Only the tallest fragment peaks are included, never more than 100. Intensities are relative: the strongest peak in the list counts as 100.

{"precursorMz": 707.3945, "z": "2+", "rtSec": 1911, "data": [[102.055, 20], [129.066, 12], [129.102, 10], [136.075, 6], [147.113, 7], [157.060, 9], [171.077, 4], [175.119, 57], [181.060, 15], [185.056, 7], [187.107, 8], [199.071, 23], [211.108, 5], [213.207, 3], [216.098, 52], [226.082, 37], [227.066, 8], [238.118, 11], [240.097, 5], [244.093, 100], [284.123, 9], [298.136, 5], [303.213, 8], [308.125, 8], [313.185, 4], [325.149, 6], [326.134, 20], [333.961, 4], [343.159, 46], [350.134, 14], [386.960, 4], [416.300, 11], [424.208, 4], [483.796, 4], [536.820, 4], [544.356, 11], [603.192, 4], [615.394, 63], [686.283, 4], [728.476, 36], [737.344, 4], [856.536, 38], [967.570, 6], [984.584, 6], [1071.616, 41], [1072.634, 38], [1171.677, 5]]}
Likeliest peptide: NEVSQQIAQLKR
Posterior probability: 99%
Error: +0.6 ppm
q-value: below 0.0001
Protein match: Serine--tRNA ligase (serS, A0A0B6AWZ1)
Location: 53-64
Protein's organism: Priestia megaterium
Order taken from the database: N1-E2
Fragment ions: [(244.093, "b2"), (615.394, "y5"), (175.119, "y1"), (216.098, "a2"), (343.159, "b3"), (1071.616, "y9"), (856.536, "y7"), (226.082, "b2-H2O"), (728.476, "y6"), (102.055, "immonium E"), (326.134, "b3-NH3"), (544.356, "y4"), (416.300, "y3"), (303.213, "y2"), (227.066, "b2-NH3"), (187.107, "int VS"), (967.570, "y8-NH3"), (984.584, "y8"), (325.149, "b3-H2O"), (313.185, "int QIA")]

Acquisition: Taxon: Priestia megaterium NBRC 15308 = ATCC 14581. The sample: strain: NBRC 15308 (ATCC 14581). Proteins were subjected to digestion with trypsin. The instrument in this experiment was Q Exactive.